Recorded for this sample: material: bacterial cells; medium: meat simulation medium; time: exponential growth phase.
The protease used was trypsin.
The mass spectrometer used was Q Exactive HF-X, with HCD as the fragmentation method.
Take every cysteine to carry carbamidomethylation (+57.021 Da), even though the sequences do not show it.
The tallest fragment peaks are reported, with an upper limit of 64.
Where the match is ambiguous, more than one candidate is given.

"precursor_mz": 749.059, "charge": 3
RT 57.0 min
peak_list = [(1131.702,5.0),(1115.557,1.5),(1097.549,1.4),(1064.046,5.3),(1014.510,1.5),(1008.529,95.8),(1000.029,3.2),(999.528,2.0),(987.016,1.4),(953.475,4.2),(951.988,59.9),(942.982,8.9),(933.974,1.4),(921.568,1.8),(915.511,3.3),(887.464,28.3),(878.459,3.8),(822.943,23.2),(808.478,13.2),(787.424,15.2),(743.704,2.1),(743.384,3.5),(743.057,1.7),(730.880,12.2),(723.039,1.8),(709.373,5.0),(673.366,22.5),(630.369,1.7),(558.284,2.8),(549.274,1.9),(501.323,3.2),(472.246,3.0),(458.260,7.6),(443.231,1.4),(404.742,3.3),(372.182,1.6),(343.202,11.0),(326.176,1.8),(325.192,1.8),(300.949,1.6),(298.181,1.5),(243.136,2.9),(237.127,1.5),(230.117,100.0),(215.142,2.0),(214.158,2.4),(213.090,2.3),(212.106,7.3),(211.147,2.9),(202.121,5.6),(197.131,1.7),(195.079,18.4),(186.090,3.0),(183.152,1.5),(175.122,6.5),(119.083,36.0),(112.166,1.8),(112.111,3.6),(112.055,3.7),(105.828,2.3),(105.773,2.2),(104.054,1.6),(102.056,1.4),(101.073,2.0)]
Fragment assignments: y(1) (175.12), y(4) (501.32), y(5) (630.37), y(7) (915.51), y(7)²⁺ (458.26), y(11)²⁺ (673.37), y(12)²⁺ (730.88), y(13)²⁺ (787.42), y(14)²⁺ (822.94), y(15)²⁺ (887.46), y(16)²⁺ (951.99), y(17)²⁺ (1008.53), b(2) (230.12), b(3) (343.20), b(4) (472.25), y(15)-H2O²⁺ (878.46), y(16)-H2O²⁺ (942.98), y(17)-H2O²⁺ (999.53), y(18)-NH3²⁺ (1064.05), b(2)-H2O (212.11), b(2)-NH3 (213.09), b(3)-H2O (325.19), b(3)-NH3 (326.18), b(10)-NH3 (1097.55), a(2) (202.12), p-H2O³⁺ (743.06), p-NH3³⁺ (743.38), internal TL-H2O (197.13), internal TL (215.14), internal IE (243.14), internal IEE (372.18), imm(Q) (101.07), imm(E) (102.06), y(17)-H2O²⁺ iso1 (1000.03)
Leading candidate: TQIEEALDTLTDREENVLR, 0.99
Chemical formula: C93H157N27O37; Calculated mass: 2244.1234 Da; Bond coverage: 11 of 18; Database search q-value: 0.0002; Neutral mass: 2244.155 Da; Stretches of unproven order: T1-Q2, T9-D12, R13-E14, N16-L18
Further peaks fit a co-eluting peptide: TPMISLAEGNTPLIPLHNLSK, 3+, precursor 749.42. Ions: y(7) (808.48), y(8) (921.57), b(10) (1014.51), b(11) (1115.56), y(10) (1131.70)